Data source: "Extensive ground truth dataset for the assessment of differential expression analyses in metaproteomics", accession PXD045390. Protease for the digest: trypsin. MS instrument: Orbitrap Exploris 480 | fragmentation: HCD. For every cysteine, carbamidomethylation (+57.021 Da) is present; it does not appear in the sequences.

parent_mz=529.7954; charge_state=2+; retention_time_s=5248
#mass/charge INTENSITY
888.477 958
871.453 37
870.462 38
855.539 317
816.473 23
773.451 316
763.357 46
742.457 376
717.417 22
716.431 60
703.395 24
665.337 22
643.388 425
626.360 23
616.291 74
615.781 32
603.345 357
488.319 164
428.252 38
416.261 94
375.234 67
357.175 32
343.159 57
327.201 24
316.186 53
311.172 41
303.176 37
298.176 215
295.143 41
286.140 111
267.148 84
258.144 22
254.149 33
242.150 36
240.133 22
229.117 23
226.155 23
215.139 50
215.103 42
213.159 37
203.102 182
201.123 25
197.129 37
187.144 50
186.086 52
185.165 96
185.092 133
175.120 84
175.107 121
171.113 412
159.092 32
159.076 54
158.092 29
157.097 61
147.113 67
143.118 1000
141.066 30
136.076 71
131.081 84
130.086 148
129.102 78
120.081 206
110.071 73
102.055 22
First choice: AVDGIDLSLR
P(correct): 99%
PTMs: none | Chemical formula: C45H79N13O16 | Calculated monoisotopic mass: 1057.5768 Da | Precursor error: -0.5 ppm | Explained intensity: 50% | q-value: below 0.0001 | Stretches of unproven order: A1-V2, S8-L9
Peak labels:
y1 175.120
y3 375.234
y4 488.319
y5 603.345
y6 716.431
y7 773.451
y8 888.477
b2 171.113
b3 286.140
b4 343.159
y1-NH3 158.092
y8-H2O 870.462
y8-NH3 871.453
a2 143.118
a3 258.144
LS internal 201.123
VD internal 215.103
ID internal 229.117
Another precursor seems to contribute: TTLVNLLQR (2+, m/z 529.32): b2 203.102, y2 303.176, b3 316.186, y3 416.261, y5 643.388, y6 742.457, y7 855.539